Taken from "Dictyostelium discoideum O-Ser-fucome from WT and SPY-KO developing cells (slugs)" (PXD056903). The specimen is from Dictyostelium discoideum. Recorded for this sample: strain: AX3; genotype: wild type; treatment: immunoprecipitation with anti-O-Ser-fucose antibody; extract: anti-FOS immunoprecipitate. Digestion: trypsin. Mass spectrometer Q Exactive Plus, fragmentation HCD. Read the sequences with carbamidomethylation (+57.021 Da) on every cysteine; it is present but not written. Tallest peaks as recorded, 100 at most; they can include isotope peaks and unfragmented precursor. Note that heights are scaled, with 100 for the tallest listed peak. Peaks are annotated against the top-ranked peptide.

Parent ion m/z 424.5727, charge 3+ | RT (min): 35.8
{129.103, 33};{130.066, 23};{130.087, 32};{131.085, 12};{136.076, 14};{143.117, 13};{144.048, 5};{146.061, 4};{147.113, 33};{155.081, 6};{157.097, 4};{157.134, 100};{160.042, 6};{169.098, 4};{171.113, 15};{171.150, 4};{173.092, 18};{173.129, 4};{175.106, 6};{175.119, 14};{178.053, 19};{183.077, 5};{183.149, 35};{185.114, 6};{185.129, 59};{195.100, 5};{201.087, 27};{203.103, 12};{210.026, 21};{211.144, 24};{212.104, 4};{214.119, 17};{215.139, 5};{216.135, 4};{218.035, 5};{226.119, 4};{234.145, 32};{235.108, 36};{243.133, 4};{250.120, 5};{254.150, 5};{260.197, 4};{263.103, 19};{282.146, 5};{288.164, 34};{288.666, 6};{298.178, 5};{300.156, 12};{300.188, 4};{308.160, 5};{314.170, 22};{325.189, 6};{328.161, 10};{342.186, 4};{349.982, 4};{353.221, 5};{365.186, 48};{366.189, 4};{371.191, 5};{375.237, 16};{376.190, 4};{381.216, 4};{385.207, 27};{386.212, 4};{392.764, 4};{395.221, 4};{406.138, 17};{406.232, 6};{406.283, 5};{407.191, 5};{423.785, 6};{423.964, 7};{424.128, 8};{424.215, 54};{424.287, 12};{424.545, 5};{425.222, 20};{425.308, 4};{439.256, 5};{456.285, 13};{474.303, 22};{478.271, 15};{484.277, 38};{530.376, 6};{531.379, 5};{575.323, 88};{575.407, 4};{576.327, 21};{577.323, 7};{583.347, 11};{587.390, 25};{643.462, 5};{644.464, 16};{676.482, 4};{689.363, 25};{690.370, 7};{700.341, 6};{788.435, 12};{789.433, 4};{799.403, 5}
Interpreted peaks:
147.113 → y(1) +K
234.145 → y(2) +S
365.186 → y(3) +M
478.271 → y(4) +I
575.323 → y(5) +P
288.164 → y(5)^2
689.363 → y(6) +N
788.435 → y(7) +V
185.129 → b(2) +AL
314.170 → b(3) +E
385.207 → b(4) +A
484.277 → b(5) +V
583.347 → b(6) +V
129.103 → y(1)-H2O
130.087 → y(1)-NH3
216.135 → y(2)-H2O
157.134 → a(2)
456.285 → a(5)
143.117 → internal-AV-CO
171.113 → internal-AV
173.092 → internal-EA-CO
183.077 → internal-EA-H2O
183.149 → internal-PI-CO
201.087 → internal-EA
211.144 → internal-PI
212.104 → internal-NP
214.119 → internal-VN
215.139 → internal-LE-CO
243.133 → internal-LE
282.146 → internal-EAV-H2O
300.156 → internal-EAV
325.189 → internal-NPI
342.186 → internal-PIM
288.666 → y(5)^2 13C
366.189 → y(3) 13C
386.212 → b(4) 13C
576.327 → y(5) 13C
690.370 → y(6) 13C
789.433 → y(7) 13C
Peptide: ALEAVVNPIMSK [0.99]
PTMs: none; Calculated mass: 1270.6955 Da; Error: +0.6 ppm; Backbone bonds with an ion: 10 of 11; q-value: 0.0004; Measured neutral mass: 1270.696 Da